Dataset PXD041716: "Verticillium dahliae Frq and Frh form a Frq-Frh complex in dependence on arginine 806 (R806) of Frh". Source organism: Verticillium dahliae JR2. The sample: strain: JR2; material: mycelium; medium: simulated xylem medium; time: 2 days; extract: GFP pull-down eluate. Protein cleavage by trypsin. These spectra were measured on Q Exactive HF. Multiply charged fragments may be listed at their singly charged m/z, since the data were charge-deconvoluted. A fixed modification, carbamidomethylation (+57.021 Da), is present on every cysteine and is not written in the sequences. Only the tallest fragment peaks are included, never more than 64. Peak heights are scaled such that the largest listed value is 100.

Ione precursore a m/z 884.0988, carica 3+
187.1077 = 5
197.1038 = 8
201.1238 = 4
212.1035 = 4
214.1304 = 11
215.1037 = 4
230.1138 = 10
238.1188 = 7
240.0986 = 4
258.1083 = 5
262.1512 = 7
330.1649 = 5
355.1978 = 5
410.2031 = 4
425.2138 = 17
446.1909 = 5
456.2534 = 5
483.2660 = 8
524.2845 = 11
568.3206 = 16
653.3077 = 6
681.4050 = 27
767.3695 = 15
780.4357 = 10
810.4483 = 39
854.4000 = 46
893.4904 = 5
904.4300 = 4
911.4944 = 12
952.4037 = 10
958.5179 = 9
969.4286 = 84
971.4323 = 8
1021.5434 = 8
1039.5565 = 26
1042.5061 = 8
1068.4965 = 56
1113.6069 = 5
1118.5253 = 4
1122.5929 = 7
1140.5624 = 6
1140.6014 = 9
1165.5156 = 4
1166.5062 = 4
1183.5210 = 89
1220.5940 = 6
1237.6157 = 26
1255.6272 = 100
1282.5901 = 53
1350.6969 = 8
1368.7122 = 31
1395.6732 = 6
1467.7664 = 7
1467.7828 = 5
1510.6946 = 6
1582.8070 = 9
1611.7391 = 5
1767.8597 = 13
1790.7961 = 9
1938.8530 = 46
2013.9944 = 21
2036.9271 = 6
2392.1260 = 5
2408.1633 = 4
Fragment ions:
1255.6272 b12
1183.5210 y10
969.4286 y8
1068.4965 y9
1282.5901 y11
854.4000 y7
810.4483 b8
1368.7122 b13
681.4050 b7
1237.6157 b12-H2O
1039.5565 b10
425.2138 y3
568.3206 b6
767.3695 y6
911.4944 b9
214.1304 b2
524.2845 y4
230.1138 int. TQ
952.4037 y8-NH3
1582.8070 b15
1140.6014 b11
1021.5434 b10-H2O
1350.6969 b13-H2O
197.1038 b2-NH3
1122.5929 b11-H2O
262.1512 y2
1510.6946 y13
1395.6732 y12
446.1909 int. TQTD
1611.7391 y14
456.2534 b9^2
187.1077 int. VD-CO
893.4904 b9-H2O
330.1649 int. TDI
1467.7828 b14
355.1978 int. PGTV
212.1035 int. TQ-H2O
1166.5062 y10-NH3
1165.5156 y10-H2O
215.1037 int. VD
201.1238 int. TV
Best match: GRPGTVIETQTDIVDVN(deam)SNEVYSR
Reliability: very strong, 99%
Modifications: deamidation on N17 | Elemental formula: C111H180N32O43 | Error: -5.1 ppm | Cleavages seen: 17 of 23